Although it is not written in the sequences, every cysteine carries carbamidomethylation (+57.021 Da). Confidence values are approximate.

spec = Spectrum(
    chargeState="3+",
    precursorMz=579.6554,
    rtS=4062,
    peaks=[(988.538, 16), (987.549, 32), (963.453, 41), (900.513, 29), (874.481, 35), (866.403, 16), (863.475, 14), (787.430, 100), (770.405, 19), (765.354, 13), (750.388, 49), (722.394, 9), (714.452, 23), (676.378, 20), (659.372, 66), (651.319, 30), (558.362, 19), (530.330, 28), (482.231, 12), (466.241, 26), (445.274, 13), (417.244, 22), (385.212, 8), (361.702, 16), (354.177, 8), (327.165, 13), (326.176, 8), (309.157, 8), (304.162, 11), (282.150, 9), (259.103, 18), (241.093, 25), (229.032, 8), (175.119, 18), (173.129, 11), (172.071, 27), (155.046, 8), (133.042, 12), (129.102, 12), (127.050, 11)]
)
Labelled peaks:
445.274: y4+
558.362: y5+ +I
714.452: y7+ +GV
874.481: y8+ +C
987.549: y9+ +L
651.319: b7+
750.388: b8+ +V
863.475: b9+ +L
129.102: a2+
722.394: a8+
133.042: C(cam) immonium
Interpretation: VGVHSGNVLCGVIGLQK (highly likely, 90%)
Modifications: only the fixed ones | Elemental formula: C75H129N23O22S | Precursor mass error: +2.3 ppm | Explained intensity: 29% | Bond coverage: 6 of 16 | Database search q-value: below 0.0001 | Neutral mass: 1735.944 Da | Order not fixed by the main ion series: V1-N7, G11-V12, G14-K17
Probably co-isolated: GNSLQEILER [z=2] - b2+ 172.071, y1+ 175.119, b3+ 259.103, y2+ 304.162, y3+ 417.244, y4+ 530.330, y5+ 659.372, y6+ 787.430, y7+ 900.513

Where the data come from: Species of origin: Homo sapiens. Recorded for this sample: material: frontal cortex; clinical group: Alzheimer's disease. Digested with trypsin. The measurements used Orbitrap Eclipse as the mass spectrometer and HCD for fragmentation.